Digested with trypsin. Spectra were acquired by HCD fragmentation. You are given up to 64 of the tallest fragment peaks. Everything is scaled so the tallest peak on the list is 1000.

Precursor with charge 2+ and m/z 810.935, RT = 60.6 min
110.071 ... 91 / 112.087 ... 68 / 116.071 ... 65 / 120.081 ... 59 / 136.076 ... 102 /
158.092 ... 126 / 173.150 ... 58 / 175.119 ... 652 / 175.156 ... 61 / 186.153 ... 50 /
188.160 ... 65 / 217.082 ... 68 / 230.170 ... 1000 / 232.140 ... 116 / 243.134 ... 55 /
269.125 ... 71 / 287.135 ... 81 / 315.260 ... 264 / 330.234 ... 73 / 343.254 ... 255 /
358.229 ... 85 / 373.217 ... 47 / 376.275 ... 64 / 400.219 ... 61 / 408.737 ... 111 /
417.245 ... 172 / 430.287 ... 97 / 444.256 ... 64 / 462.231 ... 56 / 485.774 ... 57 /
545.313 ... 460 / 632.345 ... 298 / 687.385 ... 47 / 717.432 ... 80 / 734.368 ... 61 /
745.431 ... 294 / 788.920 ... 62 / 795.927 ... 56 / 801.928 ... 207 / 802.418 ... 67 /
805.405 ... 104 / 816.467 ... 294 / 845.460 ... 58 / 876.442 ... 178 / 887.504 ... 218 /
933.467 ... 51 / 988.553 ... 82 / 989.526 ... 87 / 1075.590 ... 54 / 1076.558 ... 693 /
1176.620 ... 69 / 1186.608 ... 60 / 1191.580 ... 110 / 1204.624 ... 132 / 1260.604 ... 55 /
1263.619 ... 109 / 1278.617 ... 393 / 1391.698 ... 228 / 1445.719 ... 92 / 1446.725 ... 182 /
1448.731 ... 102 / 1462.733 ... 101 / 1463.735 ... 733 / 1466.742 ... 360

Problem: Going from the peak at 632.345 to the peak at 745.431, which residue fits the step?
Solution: It works out to 113.086, which fits leucine or isoleucine (L/I) (residue mass 113.084).

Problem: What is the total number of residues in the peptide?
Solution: The peptide has 13 residues.

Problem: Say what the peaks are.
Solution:
- immonium R-NH3, 112.087
- y1-NH3, 158.092
- y1, 175.119
- internal SE, 217.082
- intact tag, 230.170
- internal EL, 243.134
- y2-NH3, 287.135
- a1, 315.260
- b1, 343.254
- y3-NH3, 400.219
- y3, 417.245
- b2, 430.287
- b3, 545.313
- b4, 632.345
- a5, 717.432
- y6, 734.368
- b5, 745.431
- precursor-H2O^2, 801.928
- precursor-NH3^2, 802.418
- y7, 805.405
- b6, 816.467
- y8, 876.442
- b7, 887.504
- b8, 988.553
- y9, 989.526
- b9, 1075.590
- y10, 1076.558
- b10-H2O, 1186.608
- y11, 1191.580
- b10, 1204.624
- y12-H2O, 1260.604
- y12, 1278.617

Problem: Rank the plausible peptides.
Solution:
  (tmt)-LSDSIAATSELER - 99%